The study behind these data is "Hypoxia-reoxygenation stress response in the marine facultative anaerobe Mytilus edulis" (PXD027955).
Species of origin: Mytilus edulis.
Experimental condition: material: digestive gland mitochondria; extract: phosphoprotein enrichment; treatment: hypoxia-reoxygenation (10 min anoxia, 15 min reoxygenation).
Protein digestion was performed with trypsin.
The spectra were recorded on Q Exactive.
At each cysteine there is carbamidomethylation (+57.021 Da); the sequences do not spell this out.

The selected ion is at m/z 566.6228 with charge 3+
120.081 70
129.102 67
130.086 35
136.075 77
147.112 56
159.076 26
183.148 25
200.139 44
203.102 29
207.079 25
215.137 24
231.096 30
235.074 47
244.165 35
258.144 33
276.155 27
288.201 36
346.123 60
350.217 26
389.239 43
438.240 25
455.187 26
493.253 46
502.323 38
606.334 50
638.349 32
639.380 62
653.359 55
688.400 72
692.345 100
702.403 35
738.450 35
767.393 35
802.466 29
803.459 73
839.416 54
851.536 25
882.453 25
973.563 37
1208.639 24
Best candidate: M(+15.99)SGTPGGNELVHILEK (99%)
PTMs: oxidation on M1
Calculated mass: 1696.8454 Da
Mass error: +0.7 ppm
Explained intensity: 37%
Stretches of unproven order: M1-S2, G3-T4, P5-E9
Assigned peaks: 129.102 = y1-H2O, 130.086 = y1-NH3, 147.112 = y1, 207.079 = a2, 235.074 = b2, 258.144 = y2-H2O, 276.155 = y2, 350.217 = int LVH, 389.239 = y3, 455.187 = int PGGNE, 502.323 = y4, 639.380 = y5, 653.359 = y12++, 738.450 = y6, 767.393 = y15-NH3++, 851.536 = y7